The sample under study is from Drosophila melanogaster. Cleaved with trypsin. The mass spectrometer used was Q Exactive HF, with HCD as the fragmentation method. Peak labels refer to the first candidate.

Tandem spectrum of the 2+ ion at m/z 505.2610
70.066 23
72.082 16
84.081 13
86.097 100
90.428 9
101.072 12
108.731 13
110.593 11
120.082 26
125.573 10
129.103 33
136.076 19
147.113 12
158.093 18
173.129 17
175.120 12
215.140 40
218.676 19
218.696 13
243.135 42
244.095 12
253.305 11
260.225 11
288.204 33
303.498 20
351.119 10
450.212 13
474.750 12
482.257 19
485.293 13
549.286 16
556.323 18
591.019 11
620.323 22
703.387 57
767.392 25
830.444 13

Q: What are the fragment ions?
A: 175.12 y1+ +R, 450.21 y3+ +QM(ox), 549.29 y4+ +V, 620.32 y5+ +A, 767.39 y6+ +F, 243.14 b2+ +IE, 158.09 y1-NH3+, 556.32 y5-CH4SO+, 215.14 a2+, 72.08 imm(V), 86.10 imm(L/I), 101.07 imm(Q), 120.08 imm(F)

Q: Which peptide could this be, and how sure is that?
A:
1) IEFAVQM(ox)R, confident, 99%

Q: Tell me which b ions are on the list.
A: b2.

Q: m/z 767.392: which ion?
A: m/z 767.392 = y6+; the last 6 residues (FAVQMR), charge 1+.

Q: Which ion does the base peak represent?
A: The signal at m/z 86.097 corresponds to imm(L/I), namely the immonium ion of leucine or isoleucine.